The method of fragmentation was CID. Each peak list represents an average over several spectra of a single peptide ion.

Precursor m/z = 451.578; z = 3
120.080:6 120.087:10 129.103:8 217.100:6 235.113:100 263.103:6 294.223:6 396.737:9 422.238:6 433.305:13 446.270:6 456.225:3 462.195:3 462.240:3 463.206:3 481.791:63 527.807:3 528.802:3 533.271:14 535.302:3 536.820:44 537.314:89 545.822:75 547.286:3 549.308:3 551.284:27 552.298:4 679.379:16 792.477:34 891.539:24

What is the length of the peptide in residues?
Residues: 11.

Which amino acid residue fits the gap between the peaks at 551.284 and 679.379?
Peak-to-peak difference 128.095; matches lysine (K), residue mass 128.095.

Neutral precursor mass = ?
The expression (m/z − 1.00728) × 3 evaluates to 1351.712 Da.

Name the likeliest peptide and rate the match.
DFQAVLKEFQK
Probability correct: 0.99
Other contenders: none

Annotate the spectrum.
Imm-F 120.080 | y1-H2O 129.103 | a2 235.113 | b2 263.103 | y6^2+ 396.737 | y3 422.238 | y7^2+ 446.270 | b4 462.195 | y8^2+ 481.791 | y4-H2O 533.271 | y9-H2O^2+ 536.820 | y9-NH3^2+ 537.314 | y9^2+ 545.822 | y4 551.284 | y5 679.379 | y6 792.477 | y7 891.539

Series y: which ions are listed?
y3, y4, y5, y6, y7, y8 and y9.

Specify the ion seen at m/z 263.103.
The signal at m/z 263.103 corresponds to b2, namely the first 2 residues (DF), charge 1+.